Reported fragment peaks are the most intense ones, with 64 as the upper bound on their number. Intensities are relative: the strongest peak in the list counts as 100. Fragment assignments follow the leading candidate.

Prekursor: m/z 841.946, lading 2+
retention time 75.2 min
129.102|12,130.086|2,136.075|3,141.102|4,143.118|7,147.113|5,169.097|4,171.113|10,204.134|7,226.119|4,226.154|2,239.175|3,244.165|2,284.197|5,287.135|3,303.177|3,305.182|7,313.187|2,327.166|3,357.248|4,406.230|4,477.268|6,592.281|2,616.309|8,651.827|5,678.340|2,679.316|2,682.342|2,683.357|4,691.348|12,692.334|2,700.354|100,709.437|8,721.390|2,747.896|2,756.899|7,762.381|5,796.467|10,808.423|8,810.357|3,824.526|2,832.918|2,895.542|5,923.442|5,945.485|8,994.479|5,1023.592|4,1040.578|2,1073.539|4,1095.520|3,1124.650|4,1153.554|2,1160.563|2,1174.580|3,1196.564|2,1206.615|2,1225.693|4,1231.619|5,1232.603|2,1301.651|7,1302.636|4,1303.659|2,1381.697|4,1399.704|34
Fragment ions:
147.113 → y1 +K
204.134 → y2 +G
305.182 → y3 +T
406.230 → y4 +T
477.268 → y5 +A
721.390 → y7 +MI
808.423 → y8 +S
945.485 → y9 +H
1073.539 → y10 +Q
1174.580 → y11 +T
1231.619 → y12 +G
616.309 → y12²⁺
1302.636 → y13 +A
651.827 → y13²⁺
1399.704 → y14 +P
700.354 → y14²⁺
756.899 → y15²⁺ +I
171.113 → b2 +GL
284.197 → b3 +I
129.102 → y1-H2O
130.086 → y1-NH3
1381.697 → y14-H2O
691.348 → y14-H2O²⁺
747.896 → y15-H2O²⁺
143.118 → a2
141.102 → internal-PA-CO
169.097 → internal-PA
226.119 → internal-PAG
287.135 → internal-GTQ
327.166 → internal-PAGT
592.281 → internal-PAGTQH
Peptide call: GLIPAGTQHSMIATTGK (99%)
PTMs: none
Theoretical neutral mass: 1681.8821 Da
Intensity explained: 72%
Cleavages seen: 14 of 16
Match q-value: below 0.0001
Source protein: Protein PRRC2C (PRRC2C, Q9Y520)
Location: 2638-2654
Species: Homo sapiens
Neutral mass: 1681.877 Da

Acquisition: The study covers Homo sapiens and Mus musculus. Protease used: trypsin. The spectra were recorded on Q Exactive.